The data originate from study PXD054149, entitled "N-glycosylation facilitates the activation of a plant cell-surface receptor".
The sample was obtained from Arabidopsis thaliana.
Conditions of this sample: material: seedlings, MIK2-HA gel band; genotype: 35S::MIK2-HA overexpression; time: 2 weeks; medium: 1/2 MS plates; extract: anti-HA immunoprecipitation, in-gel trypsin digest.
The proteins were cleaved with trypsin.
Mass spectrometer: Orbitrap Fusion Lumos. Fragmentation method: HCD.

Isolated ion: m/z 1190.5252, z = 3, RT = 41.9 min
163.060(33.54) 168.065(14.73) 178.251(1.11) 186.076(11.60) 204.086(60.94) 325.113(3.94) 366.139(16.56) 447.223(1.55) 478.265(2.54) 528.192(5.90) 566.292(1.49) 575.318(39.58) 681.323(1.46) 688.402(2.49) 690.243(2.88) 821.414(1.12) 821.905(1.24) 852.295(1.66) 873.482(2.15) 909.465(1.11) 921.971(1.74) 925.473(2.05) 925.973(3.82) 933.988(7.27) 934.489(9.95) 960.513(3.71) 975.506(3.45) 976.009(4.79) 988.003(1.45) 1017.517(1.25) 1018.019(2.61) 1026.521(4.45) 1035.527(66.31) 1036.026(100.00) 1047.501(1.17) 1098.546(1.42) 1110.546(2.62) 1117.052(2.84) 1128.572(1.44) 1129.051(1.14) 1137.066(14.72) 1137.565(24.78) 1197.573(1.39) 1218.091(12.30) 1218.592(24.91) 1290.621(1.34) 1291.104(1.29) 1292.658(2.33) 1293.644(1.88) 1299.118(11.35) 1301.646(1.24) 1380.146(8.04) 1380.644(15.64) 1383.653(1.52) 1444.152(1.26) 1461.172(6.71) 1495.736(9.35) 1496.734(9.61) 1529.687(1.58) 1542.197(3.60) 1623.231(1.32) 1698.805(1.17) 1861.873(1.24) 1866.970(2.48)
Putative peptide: LDLSHNN[+1702.5813]LSGQIPPSFK [strong]
Mods: an N-glycan of composition HexNAc2Hex8 on N7
Theoretical neutral mass: 3568.5449 Da
Mass error: +2.5 ppm
Explained intensity: 78%
Bonds covered: 6 of 16
Neutral mass: 3568.554 Da
Order taken from the database: L1-H5, N6-L8, G10-Q11, P14-K17
Identified fragments:
168.065 → HexNAc-2H2O oxonium
186.076 → HexNAc-H2O oxonium
204.086 → HexNAc oxonium
366.139 → HexHexNAc oxonium
478.265 → y4
528.192 → Hex2HexNAc oxonium
566.292 → b5
575.318 → y5
688.402 → y6
873.482 → y8
933.988 → Y0++
934.489 → Y0++ 13C
960.513 → y9
1035.527 → Y1++
1036.026 → Y1++ 13C
1137.066 → Y2++
1137.565 → Y2++ 13C
1218.091 → Y3++
1218.592 → Y3++ 13C
1292.658 → b12
1299.118 → Y4++
1380.146 → Y5++
1380.644 → Y5++ 13C
1866.970 → Y0